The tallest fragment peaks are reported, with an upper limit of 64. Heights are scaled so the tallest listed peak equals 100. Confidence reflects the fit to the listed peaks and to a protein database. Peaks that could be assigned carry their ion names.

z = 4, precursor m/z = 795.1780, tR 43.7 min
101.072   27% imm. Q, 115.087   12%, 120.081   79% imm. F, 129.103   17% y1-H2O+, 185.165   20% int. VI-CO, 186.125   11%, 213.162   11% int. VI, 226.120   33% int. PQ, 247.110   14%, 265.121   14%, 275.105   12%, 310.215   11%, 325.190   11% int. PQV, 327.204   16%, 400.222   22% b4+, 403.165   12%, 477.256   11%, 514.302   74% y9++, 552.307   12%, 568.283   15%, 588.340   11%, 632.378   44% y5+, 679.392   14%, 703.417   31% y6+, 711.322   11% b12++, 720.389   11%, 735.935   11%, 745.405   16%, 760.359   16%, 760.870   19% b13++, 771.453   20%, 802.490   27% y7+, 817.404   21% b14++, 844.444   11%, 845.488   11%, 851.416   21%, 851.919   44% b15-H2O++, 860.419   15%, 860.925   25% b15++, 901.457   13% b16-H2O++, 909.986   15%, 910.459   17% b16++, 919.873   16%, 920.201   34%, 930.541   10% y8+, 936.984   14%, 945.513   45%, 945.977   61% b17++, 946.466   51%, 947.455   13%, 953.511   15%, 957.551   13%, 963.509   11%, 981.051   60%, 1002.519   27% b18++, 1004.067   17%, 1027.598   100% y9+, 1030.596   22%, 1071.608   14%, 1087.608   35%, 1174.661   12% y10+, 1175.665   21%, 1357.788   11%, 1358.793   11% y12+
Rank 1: KEAAPYMQ(deam)KEEDVISVALFPQVAPQFLK
Certainty: 0.40
Other contenders: KEAAPYMQ(deam)KEEDVLSVALFPQVAPQFLK (confidence 0.40)
Leucine and isoleucine cannot be told apart here.

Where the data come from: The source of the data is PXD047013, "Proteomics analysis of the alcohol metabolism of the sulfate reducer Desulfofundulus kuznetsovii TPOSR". Species: Desulfofundulus sp. TPOSR. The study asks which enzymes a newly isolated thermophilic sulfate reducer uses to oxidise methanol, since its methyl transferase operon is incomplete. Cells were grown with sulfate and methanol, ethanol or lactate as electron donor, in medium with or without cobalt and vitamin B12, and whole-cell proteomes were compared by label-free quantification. Experimental condition: strain: TPOSR (DSM 110707); genome: GCF_011393055.1; material: cells; treatment: lactate (20 mM) as electron donor; time: mid-exponential phase. The digestion used trypsin. Instrument = Orbitrap Exploris 480; fragmentation = HCD.